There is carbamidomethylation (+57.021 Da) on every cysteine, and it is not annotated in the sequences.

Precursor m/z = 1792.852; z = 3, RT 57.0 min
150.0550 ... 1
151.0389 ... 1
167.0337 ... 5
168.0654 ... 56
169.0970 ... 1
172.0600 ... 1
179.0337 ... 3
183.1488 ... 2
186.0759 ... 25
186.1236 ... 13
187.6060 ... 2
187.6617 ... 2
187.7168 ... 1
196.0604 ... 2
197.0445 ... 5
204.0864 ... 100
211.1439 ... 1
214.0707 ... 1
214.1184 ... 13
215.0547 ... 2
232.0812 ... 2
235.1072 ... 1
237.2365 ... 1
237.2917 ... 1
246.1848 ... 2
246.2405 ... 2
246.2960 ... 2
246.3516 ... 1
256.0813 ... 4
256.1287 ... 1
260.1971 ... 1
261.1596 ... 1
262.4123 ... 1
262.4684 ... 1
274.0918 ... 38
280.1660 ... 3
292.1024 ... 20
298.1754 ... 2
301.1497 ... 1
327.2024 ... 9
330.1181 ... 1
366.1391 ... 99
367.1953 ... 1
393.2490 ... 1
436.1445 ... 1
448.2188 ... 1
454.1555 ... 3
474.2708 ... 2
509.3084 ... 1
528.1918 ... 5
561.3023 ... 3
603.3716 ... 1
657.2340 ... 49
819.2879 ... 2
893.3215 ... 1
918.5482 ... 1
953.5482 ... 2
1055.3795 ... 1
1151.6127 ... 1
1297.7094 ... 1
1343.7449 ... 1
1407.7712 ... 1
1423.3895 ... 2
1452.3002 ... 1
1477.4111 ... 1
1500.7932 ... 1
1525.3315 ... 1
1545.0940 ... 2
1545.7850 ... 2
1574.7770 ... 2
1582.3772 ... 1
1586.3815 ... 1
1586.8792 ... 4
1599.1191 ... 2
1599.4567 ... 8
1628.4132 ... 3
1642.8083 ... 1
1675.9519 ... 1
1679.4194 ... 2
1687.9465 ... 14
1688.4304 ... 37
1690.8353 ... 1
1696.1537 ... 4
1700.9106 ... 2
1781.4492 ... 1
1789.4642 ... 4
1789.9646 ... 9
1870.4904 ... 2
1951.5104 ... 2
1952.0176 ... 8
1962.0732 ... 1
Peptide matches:
1. NVIFSPLSISTALAFLSLGAHN(HexNAc4Hex5NeuAc2)TTLTEILK (confidence 0.90)
Elemental formula: C230H375N41O104
Calculated monoisotopic mass: 5375.5315 Da
Intensity explained: 75%
Cleavages seen: 9 of 29
Fragment ions:
168.0654	HexNAc-2H2O
183.1488	int(PL-CO)
186.0759	HexNAc-H2O
186.1236	a2
204.0864	HexNAc
211.1439	int(PL)
214.1184	b2
235.1072	int(FS)
260.1971	y2
261.1596	int(IF)
274.0918	NeuAc-H2O
280.1660	int(SPL-H2O)
292.1024	NeuAc
298.1754	int(SPL)
327.2024	b3
366.1391	HexHexNAc
474.2708	b4
528.1918	Hex2HexNAc
561.3023	b5
603.3716	y5
657.2340	HexHexNAcNeuAc
918.5482	y8
953.5482	b9-H2O
1297.7094	y12
1343.7449	b13
1586.3815	Y0(2+)
1586.8792	Y0(2+) iso1
1789.4642	Y2(2+)
1789.9646	Y2(2+) iso1
1870.4904	Y3(2+)
1951.5104	Y4(2+)
1952.0176	Y4(2+) iso1

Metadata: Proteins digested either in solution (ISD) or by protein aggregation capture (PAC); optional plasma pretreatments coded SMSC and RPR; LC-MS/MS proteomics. Conditions of this sample: material: plasma. Cleaved with trypsin. These are HCD spectra.